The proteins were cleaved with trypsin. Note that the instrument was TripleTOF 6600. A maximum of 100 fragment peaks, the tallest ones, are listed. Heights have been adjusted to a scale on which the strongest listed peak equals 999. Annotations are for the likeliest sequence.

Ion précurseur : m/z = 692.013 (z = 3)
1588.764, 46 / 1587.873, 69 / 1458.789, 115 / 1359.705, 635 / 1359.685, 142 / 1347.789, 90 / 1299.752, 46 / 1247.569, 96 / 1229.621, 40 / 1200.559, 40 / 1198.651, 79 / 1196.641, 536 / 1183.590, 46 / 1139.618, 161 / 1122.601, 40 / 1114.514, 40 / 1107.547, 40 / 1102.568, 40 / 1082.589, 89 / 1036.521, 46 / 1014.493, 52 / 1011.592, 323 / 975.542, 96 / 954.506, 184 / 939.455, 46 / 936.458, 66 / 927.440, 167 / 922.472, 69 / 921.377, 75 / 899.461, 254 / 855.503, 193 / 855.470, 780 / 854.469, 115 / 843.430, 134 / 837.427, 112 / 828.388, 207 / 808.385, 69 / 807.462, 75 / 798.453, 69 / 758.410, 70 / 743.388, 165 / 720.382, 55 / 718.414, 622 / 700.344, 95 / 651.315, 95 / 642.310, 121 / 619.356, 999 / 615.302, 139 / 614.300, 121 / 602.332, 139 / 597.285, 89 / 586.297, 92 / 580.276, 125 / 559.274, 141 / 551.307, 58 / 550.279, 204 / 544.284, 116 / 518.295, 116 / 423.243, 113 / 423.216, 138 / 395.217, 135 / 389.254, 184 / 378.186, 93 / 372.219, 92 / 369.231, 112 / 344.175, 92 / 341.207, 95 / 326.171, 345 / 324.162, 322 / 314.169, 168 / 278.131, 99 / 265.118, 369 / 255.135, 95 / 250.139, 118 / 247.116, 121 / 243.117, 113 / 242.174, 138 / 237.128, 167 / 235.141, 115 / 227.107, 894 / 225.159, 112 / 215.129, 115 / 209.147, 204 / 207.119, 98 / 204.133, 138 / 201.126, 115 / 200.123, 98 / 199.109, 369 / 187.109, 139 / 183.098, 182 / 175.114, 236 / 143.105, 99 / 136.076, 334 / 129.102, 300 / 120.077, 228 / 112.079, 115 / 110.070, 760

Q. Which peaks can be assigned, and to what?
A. 389.254 is y(3) +LTR, 518.295 is y(4) +E, 718.414 is y(6) +VT, 855.470 is y(7) +H, 1082.589 is y(10) +AGV, 1139.618 is y(11) +G, 1196.641 is y(12) +G, 1359.705 is y(13) +Y, 1458.789 is y(14) +V, 1122.601 is y(11)-NH3, 265.118 is a(2), 326.171 is PEV internal, 110.070 is H immonium, 136.076 is Y immonium

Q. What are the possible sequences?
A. EYPPEVYGGAGVHVTELTR 99%

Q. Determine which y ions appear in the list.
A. y3, y4, y6, y7, y10, y11, y12, y13 and y14.

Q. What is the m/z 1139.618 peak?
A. At m/z 1139.618 the ion is y(11), which denotes the last 11 residues (GAGVHVTELTR), charge 1+.

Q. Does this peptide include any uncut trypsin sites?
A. None were missed.

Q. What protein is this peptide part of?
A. Predicted glycosyltransferases (Cgl1117, Q8NRD5), residues 28 to 46.